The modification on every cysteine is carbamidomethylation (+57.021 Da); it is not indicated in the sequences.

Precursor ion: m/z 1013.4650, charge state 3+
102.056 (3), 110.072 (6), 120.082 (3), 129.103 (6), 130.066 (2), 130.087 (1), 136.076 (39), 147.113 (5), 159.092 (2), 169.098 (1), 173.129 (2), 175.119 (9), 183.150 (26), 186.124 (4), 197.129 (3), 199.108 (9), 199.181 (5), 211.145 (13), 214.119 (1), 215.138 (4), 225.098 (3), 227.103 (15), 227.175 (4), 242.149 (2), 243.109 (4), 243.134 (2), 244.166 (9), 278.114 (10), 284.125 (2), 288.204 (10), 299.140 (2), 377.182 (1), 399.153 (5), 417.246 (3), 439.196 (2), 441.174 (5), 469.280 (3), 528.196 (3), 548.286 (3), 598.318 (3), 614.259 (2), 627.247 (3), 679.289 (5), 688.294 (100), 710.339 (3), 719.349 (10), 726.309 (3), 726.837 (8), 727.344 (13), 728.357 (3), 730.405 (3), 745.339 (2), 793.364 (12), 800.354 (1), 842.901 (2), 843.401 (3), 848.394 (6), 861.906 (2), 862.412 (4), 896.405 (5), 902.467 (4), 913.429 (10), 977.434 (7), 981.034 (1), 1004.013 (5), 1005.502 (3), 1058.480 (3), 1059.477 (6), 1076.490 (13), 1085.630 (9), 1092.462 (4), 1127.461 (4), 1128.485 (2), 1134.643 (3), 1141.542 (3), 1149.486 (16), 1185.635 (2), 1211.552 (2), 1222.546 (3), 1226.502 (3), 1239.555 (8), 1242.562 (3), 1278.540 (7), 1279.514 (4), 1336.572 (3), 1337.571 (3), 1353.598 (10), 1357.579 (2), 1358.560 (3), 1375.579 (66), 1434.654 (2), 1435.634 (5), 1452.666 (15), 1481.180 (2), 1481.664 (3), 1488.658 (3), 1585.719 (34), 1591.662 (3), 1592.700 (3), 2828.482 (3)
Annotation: y1 = 175.119; y2 = 288.204; y3 = 417.246; y4 = 548.286; y6 = 719.349; y7 = 848.394; y8 = 977.434; y9 = 1092.462; y10 = 1149.486; y11 = 1278.540; y12 = 1375.579; y12²⁺ = 688.294; y13 = 1488.658; y14 = 1585.719; y14²⁺ = 793.364; y15²⁺ = 842.901; b2 = 227.175; b4 = 469.280; b5 = 598.318; b8 = 913.429; b9 = 1076.490; b10 = 1239.555; b11 = 1353.598; b12 = 1452.666; y12-H2O = 1357.579; y12-NH3 = 1358.560; y12-H2O²⁺ = 679.289; b6-NH3 = 710.339; b8-NH3 = 896.405; b9-H2O = 1058.480; b11-NH3 = 1336.572; b12-H2O = 1434.654; b12-NH3 = 1435.634; a2 = 199.181; a10 = 1211.552; int PI-CO = 183.150; int NV-CO = 186.124; int VP = 197.129; int PE-CO = 199.108; int PI = 211.145; int NV = 214.119; int EL-CO = 215.138; int PE = 227.103; int NQ = 243.109; int EL = 243.134; int YN = 278.114; int PEG = 284.125; int YNV = 377.182; int PEGD = 399.153; int YYN = 441.174; int PEGDE = 528.196; E immonium = 102.056; Y immonium = 136.076; y15²⁺ 13C = 843.401; b9-H2O 13C = 1059.477; b11-NH3 13C = 1337.571
Sequences that fit:
#1 LLNQEEGEYYNVPIPEGDEEGNMELR as its M+1 isotope 90%
Modifications: none
Chemical formula: C130H197N33O49S
Calculated monoisotopic mass: 3036.3659 Da
Explained intensity: 78%
Cleavages seen: 20 of 25
From protein: Protein kinase C alpha type (PRKCA, P17252)
Location: 277-302
Species: Homo sapiens
Residues the ladder does not order: N3-Q4, E6-E8, G21-N22

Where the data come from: The sample was prepared from Homo sapiens. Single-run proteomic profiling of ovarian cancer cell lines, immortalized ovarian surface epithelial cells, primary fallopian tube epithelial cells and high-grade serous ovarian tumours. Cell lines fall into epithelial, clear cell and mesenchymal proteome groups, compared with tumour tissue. Experimental condition: material: cell line; strain: TOV112D. Cleaved with trypsin. Fragmentation was done with HCD.